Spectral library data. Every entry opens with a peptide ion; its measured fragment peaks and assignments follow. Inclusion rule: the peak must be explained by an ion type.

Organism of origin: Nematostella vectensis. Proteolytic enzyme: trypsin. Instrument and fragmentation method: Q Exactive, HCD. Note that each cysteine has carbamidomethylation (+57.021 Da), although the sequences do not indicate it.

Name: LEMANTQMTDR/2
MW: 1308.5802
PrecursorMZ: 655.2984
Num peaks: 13
101.071 8 Imm-Q
102.055 11 Imm-E
104.053 10 Imm-M
175.119 47 y1
215.139 100 a2
243.134 76 b2
374.173 8 b3
522.235 11 y4
650.292 12 y5
751.339 14 y6
865.383 30 y7
936.423 23 y8
1067.461 34 y9
Chance of being right: 0.99

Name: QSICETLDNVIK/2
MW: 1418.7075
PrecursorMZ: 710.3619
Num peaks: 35
101.071 26 a1
129.102 38 y1-18
130.086 37 y1-17
133.043 81 Imm-C(cam)
147.113 81 y1
173.128 7 int SI-28
183.113 16 int SI-18
188.103 32 a2
198.087 63 b2-18
199.071 45 b2-17
201.123 17 int SI
216.098 69 b2
260.197 62 y2
262.085 13 int CE-28
274.121 13 int IC
290.081 40 int CE
311.171 52 b3-18
312.155 20 b3-17
329.144 12 int DNV
329.182 44 b3
359.265 15 y3
472.186 7 b4-17
473.308 49 y4
537.269 23 y9-18^2
546.274 34 y9^2
588.334 47 y5
802.467 86 y7
929.395 22 b8-18
931.506 64 y8
1043.449 37 b9-18
1091.538 100 y9
1142.505 19 b10-18
1143.503 20 b10-17
1204.617 34 y10
1291.661 7 y11
Chance of being right: 0.99

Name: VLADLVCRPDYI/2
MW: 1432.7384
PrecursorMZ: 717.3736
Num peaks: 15
133.043 11 Imm-C(cam)
136.076 29 Imm-Y
185.165 100 a2
213.160 66 b2
300.155 24 int LAD
328.189 6 int DLV
399.224 17 b4
484.310 7 a5
512.304 8 b5
663.350 7 y5
823.374 37 y6
922.443 30 y7
1035.514 45 y8
1150.559 14 y9
1221.590 40 y10
Chance of being right: 0.98

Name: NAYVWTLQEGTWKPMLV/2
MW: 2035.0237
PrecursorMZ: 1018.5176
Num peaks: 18
158.093 13 a2
159.092 48 Imm-W
186.087 22 b2
321.157 11 a3
342.183 20 int PML
349.151 100 b3
448.220 24 b4
459.263 39 y4
470.280 9 int KPML
587.359 30 y5
634.299 10 b5
830.422 9 b7-18
931.510 12 y8
1060.552 10 y9
1171.581 9 y10-17
1402.733 17 y12
1588.824 21 y13
1687.880 9 y14
Chance of being right: 0.99